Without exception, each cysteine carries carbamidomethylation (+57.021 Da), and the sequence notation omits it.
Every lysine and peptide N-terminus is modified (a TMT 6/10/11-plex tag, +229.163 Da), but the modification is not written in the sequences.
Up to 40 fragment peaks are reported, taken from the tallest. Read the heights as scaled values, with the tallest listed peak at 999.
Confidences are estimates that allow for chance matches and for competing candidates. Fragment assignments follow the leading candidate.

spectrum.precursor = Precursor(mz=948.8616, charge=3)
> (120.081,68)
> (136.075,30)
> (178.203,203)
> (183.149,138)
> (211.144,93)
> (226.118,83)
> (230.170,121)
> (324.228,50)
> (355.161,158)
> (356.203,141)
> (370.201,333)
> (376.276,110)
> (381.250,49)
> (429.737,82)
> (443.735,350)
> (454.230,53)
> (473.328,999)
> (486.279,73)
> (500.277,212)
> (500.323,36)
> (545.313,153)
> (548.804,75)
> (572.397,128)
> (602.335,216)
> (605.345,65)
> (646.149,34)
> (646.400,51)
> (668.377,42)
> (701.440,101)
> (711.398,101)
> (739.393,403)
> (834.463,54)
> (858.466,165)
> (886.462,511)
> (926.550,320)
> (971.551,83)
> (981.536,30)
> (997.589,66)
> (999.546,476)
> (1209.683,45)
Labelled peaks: y1 376.276; y2 473.328; y3 572.397; y4 701.440; y6 926.550; y7 997.589; b3 545.313; b4 602.335; b5 739.393; b5^2 370.201; b6 886.462; b6^2 443.735; b7 999.546; b7^2 500.277; b8^2 548.804; b9 1209.683; b9^2 605.345; y16-NH3^2 971.551; b7-H2O 981.536; a5 711.398; a6 858.466; internal IP-CO 183.149; internal IP 211.144; internal PQ 226.118; internal IPI 324.228; internal PQE 355.161; internal PILG 381.250; internal PQEV 454.230; immonium F 120.081; immonium Y 136.075; whole tag 230.170
Candidate peptides: {"LSDGHFIPILGFGTYAPQEVPK": 0.99}
PTMs: only the fixed ones
Formula: C129[13C]8H208N28[15N]2O35
Share of listed intensity explained: 89%
Protein's organism: Mus musculus

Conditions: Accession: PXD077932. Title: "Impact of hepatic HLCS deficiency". Sample: Mus musculus. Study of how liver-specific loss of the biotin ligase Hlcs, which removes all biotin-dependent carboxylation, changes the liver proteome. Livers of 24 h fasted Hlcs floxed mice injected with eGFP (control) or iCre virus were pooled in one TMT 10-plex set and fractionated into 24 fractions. The sample: run type: fraction series; material: liver; genotype: Hlcs floxed; time: 24 h fasted; tmt mix: eGFP-injected control and iCre-injected Hlcs liver knockout; fraction: 12. The protease here was trypsin. Peptides were fragmented with HCD and the spectra were recorded on Orbitrap Fusion Lumos.